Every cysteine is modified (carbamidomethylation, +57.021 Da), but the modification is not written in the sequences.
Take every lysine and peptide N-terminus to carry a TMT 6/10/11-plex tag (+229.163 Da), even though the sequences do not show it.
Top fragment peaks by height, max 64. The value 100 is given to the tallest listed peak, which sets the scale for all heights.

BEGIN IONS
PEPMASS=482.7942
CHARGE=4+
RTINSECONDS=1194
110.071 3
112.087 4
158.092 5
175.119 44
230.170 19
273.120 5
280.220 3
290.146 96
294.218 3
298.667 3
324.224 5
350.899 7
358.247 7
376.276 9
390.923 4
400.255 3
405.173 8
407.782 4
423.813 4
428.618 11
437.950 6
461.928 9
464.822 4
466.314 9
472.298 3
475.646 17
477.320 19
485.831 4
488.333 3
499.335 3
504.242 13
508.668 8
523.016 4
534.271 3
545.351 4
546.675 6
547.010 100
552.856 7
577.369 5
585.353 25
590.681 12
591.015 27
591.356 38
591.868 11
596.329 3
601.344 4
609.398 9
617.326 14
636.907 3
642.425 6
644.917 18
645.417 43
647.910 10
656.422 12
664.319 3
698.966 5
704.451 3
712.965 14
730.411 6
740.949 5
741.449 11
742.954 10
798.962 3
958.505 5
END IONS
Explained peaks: b10(3+) at 547.010 | y2 at 290.146 | y1 at 175.119 | b11(3+) at 585.353 | b4-17(2+) at 477.320 | tag ion at 230.170 | b8(3+) at 475.646 | b8(2+) at 712.965 | y5 at 617.326 | y4 at 504.242 | b7(2+) at 656.422 | b7-17(2+) at 647.910 | b9(3+) at 508.668 | y3 at 405.173 | b2(2+) at 358.247 | b7(3+) at 437.950 | y6 at 730.411 | y2-17 at 273.120 | b4(3+) at 324.224 | y8 at 958.505 | y1-17 at 158.092 | b3(2+) at 407.782 | R-17 immonium at 112.087 | b4(2+) at 485.831 | b6(3+) at 400.255 | b1(2+) at 294.218 | b8-17(2+) at 704.451
Potential peptides:
1. KQVRPMLLVDDR 99%
Mods: only the fixed ones | Calculated monoisotopic mass: 1927.1443 Da | Precursor error: +1.8 ppm | Share of listed intensity explained: 59% | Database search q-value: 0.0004 | Protein: Haloacid dehalogenase-like hydrolase domain-containing protein 2 (HDHD2, Q9H0R4) | Location: 86-97 | Taxon: Homo sapiens

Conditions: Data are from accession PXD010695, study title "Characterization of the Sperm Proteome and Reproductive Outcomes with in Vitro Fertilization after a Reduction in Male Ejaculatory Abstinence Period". The sample under study is from Homo sapiens. The sample: material: sperm from semen; clinical group: normal. Protease for the digest: trypsin. Spectra were acquired by HCD fragmentation; the instrument was Orbitrap Fusion.